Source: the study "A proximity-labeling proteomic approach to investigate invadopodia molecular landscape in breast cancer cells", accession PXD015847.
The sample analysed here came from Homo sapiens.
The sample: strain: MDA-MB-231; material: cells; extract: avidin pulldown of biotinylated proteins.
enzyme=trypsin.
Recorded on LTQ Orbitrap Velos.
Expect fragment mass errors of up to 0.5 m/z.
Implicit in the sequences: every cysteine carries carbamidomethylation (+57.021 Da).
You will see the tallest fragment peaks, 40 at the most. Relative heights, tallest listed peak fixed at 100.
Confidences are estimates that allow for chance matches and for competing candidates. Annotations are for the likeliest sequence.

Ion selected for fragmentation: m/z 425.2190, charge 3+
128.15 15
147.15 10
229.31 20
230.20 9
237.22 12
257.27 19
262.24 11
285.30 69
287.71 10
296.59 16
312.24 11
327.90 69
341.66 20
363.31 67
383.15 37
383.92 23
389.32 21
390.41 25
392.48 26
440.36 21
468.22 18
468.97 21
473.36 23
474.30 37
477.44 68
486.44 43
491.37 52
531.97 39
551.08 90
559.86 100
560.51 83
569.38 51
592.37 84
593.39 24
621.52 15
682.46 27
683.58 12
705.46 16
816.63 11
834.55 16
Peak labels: 147.15 = y1+, 262.24 = y2+, 363.31 = y3+, 491.37 = y4+, 592.37 = y5+, 705.46 = y6+, 834.55 = y7+, 486.44 = y8++, 559.86 = y9++, 440.36 = b3+, 569.38 = b4+, 682.46 = b5+, 341.66 = b5++, 392.48 = b6++, 473.36 = y4-H2O+, 474.30 = y4-NH3+, 287.71 = y5-H2O++, 128.15 = a1+, 285.30 = b4++ or b2-H2O+, 593.39 = y5+ isotope, 683.58 = b5+ isotope
Possible sequences:
1. (+42.01)-IFHELTQTDK (0.85)
Theoretical neutral mass: 1272.6350 Da | Error: +0.1 ppm | Explained intensity: 55% | Backbone bonds with an ion: 9 of 9 | Observed mass: 1272.635 Da | Stretches of unproven order: none